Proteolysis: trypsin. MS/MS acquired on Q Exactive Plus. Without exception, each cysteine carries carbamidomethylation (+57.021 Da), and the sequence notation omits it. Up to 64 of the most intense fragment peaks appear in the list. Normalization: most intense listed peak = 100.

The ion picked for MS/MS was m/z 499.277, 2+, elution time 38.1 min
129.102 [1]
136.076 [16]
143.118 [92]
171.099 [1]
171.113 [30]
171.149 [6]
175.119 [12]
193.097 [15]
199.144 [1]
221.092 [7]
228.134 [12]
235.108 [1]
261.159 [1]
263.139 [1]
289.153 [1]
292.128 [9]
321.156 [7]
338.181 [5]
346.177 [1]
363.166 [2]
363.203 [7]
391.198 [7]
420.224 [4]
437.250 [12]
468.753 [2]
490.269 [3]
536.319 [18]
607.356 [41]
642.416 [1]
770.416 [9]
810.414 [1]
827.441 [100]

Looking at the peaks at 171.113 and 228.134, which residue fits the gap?
The interval measures 57.021 and matches glycine (G), residue mass 57.021.

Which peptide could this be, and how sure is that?
- AVGYAVVYR [99%]

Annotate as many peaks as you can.
827.44 (y7), 143.12 (a2), 607.36 (y5), 171.11 (b2), 536.32 (y4), 136.08 (immonium Y), 193.10 (int GY-CO), 228.13 (b3), 437.25 (y3), 175.12 (y1), 292.13 (int GYA), 770.42 (y6), 363.20 (a4), 391.20 (b4), 321.16 (y2-NH3), 221.09 (int GY), 171.15 (int VV-CO), 338.18 (y2), 420.22 (y3-NH3), 490.27 (p-H2O++), 199.14 (int VV), 810.41 (y7-NH3), 235.11 (int YA), 263.14 (int VY)

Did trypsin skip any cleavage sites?
No missed cleavages.